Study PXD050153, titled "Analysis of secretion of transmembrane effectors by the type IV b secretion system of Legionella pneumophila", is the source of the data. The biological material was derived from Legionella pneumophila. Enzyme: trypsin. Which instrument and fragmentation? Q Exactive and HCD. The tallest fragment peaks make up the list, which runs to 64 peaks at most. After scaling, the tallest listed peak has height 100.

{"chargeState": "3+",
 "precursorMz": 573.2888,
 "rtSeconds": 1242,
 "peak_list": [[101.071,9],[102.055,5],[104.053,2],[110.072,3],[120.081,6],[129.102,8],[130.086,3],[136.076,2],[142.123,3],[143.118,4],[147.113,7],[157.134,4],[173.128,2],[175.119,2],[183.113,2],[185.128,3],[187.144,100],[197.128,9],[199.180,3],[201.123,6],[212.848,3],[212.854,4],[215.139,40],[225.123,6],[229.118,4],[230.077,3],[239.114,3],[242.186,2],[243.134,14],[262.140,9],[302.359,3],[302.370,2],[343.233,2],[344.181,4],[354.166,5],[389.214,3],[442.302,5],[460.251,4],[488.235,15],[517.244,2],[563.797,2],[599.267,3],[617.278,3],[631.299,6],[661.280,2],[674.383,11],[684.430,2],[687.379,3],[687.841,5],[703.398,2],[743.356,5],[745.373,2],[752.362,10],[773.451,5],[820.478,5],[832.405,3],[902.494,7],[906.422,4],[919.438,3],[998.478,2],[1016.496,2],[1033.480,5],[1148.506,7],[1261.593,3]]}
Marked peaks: 147.113 = y1 +K; 262.140 = y2 +D; 488.235 = y4 +PE; 617.278 = y5 +E; 745.373 = y6 +K; 832.405 = y7 +S; 919.438 = y8 +S; 1033.480 = y9 +N; 517.244 = y9 2+; 1148.506 = y10 +D; 1261.593 = y11 +L; 631.299 = y11 2+; 687.841 = y12 2+ +L; 752.362 = y13 2+ +E; 215.139 = b2 +TI; 344.181 = b3 +E; 129.102 = y1-H2O; 130.086 = y1-NH3; 599.267 = y5-H2O; 743.356 = y13-H2O 2+; 197.128 = b2-H2O; 187.144 = a2; 201.123 = int. LD-CO; 225.123 = int. IE-H2O; 229.118 = int. LD; 230.077 = int. DN; 243.134 = int. IE; 102.055 = immonium E
Top hit: TIELLDNSSKEPEDK
Certainty: 99%
Also possible: nothing close
Formula: C72H120N18O30
Error: +1.6 ppm
Share of listed intensity explained: 69%
Cleavages seen: 12 of 14
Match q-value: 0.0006
Order taken from the database: T1-I2, P12-E13